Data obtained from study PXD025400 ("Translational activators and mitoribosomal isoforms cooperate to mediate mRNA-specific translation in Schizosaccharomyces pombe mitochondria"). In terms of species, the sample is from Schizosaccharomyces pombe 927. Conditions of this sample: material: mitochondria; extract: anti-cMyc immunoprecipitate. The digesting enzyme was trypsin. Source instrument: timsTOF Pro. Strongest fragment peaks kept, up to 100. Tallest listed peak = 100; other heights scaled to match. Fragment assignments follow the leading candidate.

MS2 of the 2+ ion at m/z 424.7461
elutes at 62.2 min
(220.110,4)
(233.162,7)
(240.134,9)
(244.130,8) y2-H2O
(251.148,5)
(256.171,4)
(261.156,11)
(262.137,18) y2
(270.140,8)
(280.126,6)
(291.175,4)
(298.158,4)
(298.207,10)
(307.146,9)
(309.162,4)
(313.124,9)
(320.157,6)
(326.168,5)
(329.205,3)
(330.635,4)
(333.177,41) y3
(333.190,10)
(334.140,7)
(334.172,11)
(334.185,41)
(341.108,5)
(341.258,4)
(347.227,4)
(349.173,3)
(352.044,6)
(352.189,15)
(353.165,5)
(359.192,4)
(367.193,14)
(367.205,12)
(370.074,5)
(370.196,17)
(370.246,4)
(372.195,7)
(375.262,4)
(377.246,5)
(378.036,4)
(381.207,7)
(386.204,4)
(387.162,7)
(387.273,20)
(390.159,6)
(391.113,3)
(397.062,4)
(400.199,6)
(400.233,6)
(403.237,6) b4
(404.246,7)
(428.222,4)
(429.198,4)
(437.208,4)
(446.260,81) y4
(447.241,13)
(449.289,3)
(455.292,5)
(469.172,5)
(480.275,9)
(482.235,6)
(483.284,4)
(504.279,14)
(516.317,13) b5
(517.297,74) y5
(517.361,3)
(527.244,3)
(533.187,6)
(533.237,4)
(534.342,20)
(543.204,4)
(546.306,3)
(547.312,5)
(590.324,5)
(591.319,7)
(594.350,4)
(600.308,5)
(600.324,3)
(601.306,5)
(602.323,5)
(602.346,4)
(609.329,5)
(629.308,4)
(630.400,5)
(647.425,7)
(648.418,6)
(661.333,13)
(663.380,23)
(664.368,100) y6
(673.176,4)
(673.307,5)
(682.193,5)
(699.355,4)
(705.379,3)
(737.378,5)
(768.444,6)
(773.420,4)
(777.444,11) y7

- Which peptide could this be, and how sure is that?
  * ALFALADK | very strong, 99%

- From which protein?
  Decaprenyl-diphosphate synthase subunit 1 (dps1, O43091), residues 365 to 372.

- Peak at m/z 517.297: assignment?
  mz=517.297; ion=y5; description=the last 5 residues (ALADK), charge 1+

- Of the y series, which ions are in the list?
  y2, y3, y4, y5, y6 and y7.

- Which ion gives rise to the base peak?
  m/z: 664.368 | Ion: y6 | Description: the last 6 residues (FALADK), charge 1+